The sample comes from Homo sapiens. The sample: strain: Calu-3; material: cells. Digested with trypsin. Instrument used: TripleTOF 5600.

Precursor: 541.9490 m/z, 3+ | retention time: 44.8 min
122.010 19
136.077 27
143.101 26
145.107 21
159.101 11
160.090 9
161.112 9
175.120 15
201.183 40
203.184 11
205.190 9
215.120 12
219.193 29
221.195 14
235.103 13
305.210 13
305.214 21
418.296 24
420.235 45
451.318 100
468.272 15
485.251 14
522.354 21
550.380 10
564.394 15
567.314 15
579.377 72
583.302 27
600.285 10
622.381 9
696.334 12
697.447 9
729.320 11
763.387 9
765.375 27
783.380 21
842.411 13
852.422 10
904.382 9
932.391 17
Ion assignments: tag ion = 305.214, b1 = 420.235, y1 = 451.318, y2 = 522.354, b2 = 567.314, y3 = 579.377, b4-H2O = 765.375, b4 = 783.380, a5 = 904.382, b5 = 932.391
Top hit: [iTRAQ8plex]-DFESC[Methylthio]LGAK[iTRAQ8plex]
Estimated probability: 99%
Mass error: -0.4 ppm | Explained intensity: 43% | Bond coverage: 7 of 8 | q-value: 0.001 | Precursor neutral mass: 1622.825 Da | Stretches of unproven order: E3-S4